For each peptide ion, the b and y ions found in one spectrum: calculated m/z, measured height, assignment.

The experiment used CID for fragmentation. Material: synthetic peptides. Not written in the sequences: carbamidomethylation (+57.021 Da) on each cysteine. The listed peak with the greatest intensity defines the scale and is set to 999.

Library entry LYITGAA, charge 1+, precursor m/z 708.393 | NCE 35
277.15	40	b2
319.16	120	y4
390.24	40	b3
432.25	110	y5
491.29	160	b4
548.31	150	b5
595.31	10	y6
619.34	999	b6

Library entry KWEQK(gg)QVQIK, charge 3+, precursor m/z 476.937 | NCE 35
147.11	110	y1
244.17	20	y4++
260.20	240	y2
308.19	30	y5++
315.18	120	b2
388.26	430	y3
407.71	420	b5++
429.26	470	y6++
444.22	330	b3
487.32	999	y4
493.29	220	y7++
521.28	340	b7++
557.81	100	y8++
572.28	330	b4
585.31	190	b8++
615.38	749	y5
641.85	350	b9++
650.85	679	y9++
814.42	60	b5
857.52	50	y6
942.48	20	b6
985.58	10	y7
1041.55	20	b7

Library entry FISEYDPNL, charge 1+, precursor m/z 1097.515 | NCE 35
343.20	180	y3
348.19	30	b3
458.22	160	y4
477.23	110	b4
621.29	80	y5
640.30	90	b5
750.33	40	y6
755.32	999	b6
837.36	230	y7
852.38	30	b7
966.42	230	b8

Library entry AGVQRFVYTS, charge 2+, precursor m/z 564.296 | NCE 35
207.10	130	y2
228.13	30	b3
356.19	20	b4
370.16	230	y3
379.72	90	b7++
461.25	180	b8++
469.23	50	y4
500.27	90	y8++
512.29	999	b5
528.78	80	y9++
616.30	30	y5
659.36	80	b6
758.43	809	b7
772.40	50	y6
900.46	60	y7
921.49	579	b8
1022.54	20	b9

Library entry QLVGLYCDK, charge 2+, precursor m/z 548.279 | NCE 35
242.15	110	b2
262.14	10	y2
341.22	140	b3
378.17	30	y6++
398.24	20	b4
427.71	360	y7++
484.25	180	y8++
511.32	130	b5
698.32	150	y5
755.34	999	y6
834.42	100	b7
854.41	410	y7
949.44	70	b8
967.49	220	y8

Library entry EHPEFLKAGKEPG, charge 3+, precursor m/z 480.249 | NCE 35
173.09	50	y2
267.11	60	b2
279.65	20	y6++
343.70	30	y7++
400.24	10	y8++
487.25	30	y5
538.29	30	y10++
558.29	80	y6
569.31	10	b10++
586.82	999	y11++
633.83	10	b11++
686.38	20	y7
753.36	20	b6

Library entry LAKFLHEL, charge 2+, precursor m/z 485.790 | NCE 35
185.13	90	b2
230.65	10	b4++
261.14	50	y2
313.22	50	b3
355.72	140	b6++
393.73	569	y6++
398.20	280	y3
420.24	999	b7++
429.25	629	y7++
460.29	90	b4
511.29	120	y4
573.38	130	b5
658.36	340	y5
710.43	330	b6
786.45	270	y6
839.48	60	b7
857.49	90	y7

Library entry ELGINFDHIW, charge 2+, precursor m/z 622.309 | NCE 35
205.10	360	y1
243.13	80	b2
300.16	60	b3
318.18	170	y2
413.24	50	b4
416.19	10	y6++
455.24	80	y3
463.72	70	b8++
472.73	80	y7++
501.25	160	y8++
520.26	450	b9++
527.28	90	b5
557.79	70	y9++
570.27	320	y4
674.35	60	b6
717.34	450	y5
789.38	20	b7
831.38	999	y6
926.44	40	b8
944.46	40	y7
1001.48	280	y8
1039.52	250	b9

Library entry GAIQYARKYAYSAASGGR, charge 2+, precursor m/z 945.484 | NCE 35
289.16	25	y3
370.21	37	b4
376.19	74	y4
420.20	37	y9++
447.23	111	y5
501.74	49	y10++
518.27	86	y6
526.29	25	b9++
533.27	74	b5
561.81	25	b10++
565.78	49	y11++
604.31	86	b6
605.30	197	y7
643.34	37	b11++
643.83	86	y12++
679.35	123	y13++
722.37	49	b13++
757.89	86	b14++
760.41	481	b7
768.36	308	y8
801.41	49	b15++
824.91	37	y15++
829.92	86	b16++
839.40	506	y9
858.43	74	b17++
881.46	160	y16++
888.51	419	b8
916.97	123	y17++
1002.46	863	y10
1051.57	210	b9
1122.61	197	b10
1130.56	999	y11
1285.67	284	b11
1286.66	136	y12
1357.70	25	y13
1372.70	74	b12
1443.74	136	b13
1514.78	136	b14
1601.81	49	b15
1658.83	12	b16
1715.85	296	b17

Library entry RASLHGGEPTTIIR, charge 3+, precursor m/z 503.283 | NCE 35
175.12	40	y1
283.16	400	b5++
288.20	30	y2
311.67	240	b6++
315.18	20	b3
340.19	310	b7++
350.72	450	y6++
401.29	70	y3
404.71	999	b8++
428.26	440	b4
453.23	90	b9++
472.26	20	y9++
540.79	40	y10++
554.28	30	b11++
565.32	220	b5
603.38	120	y5
610.82	20	b12++
622.34	10	b6
667.36	40	b13++
676.37	10	y13++
679.36	30	b7
700.44	939	y6
808.41	270	b8
829.48	50	y7
886.50	80	y8
943.52	240	y9